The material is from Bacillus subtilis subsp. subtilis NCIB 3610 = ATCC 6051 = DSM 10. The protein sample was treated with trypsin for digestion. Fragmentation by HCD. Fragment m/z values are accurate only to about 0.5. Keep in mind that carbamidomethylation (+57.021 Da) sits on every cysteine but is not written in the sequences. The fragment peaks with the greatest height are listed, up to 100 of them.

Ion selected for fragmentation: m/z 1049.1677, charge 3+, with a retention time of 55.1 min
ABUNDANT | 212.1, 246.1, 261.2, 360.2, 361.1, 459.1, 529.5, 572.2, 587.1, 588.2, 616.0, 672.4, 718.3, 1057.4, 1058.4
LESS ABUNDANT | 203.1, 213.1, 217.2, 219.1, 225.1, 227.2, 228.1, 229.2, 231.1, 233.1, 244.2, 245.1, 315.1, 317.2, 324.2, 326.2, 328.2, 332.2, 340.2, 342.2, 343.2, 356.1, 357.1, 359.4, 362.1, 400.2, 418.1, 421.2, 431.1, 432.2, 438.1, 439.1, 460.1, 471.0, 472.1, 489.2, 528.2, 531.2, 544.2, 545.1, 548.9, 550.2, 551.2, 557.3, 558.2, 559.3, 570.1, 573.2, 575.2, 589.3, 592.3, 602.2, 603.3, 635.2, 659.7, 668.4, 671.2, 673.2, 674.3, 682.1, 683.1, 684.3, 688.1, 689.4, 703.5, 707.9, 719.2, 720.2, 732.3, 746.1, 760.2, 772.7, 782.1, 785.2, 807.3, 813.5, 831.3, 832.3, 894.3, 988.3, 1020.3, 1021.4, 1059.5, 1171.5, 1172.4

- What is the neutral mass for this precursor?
  Taking the proton mass 1.00728 off the m/z and then multiplying by 3 gives 3144.481 Da.

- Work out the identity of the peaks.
  a2 = 233.1, y2 = 246.1, b2 = 261.2, a3 = 332.2, b3 = 360.2, y9^2 = 529.5, b5 = 575.2, y5 = 587.1, y5 M+1 = 588.2, b11^2 = 616.0, b12^2 = 672.4, y6 = 718.3, y6 M+1 = 719.2, b13^2 = 746.1, y7 = 831.3, b9 = 1020.3, y9 = 1057.4, y10 = 1171.5, y10 M+1 = 1172.4

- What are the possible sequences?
  EMVQSMAKDPIIFAMANPNPEIMPEDAR
Chance of being right: 0.99

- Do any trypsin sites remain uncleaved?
  Missed after K8; count 1.

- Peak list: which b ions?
  b2, b3, b5, b9, b11, b12 and b13.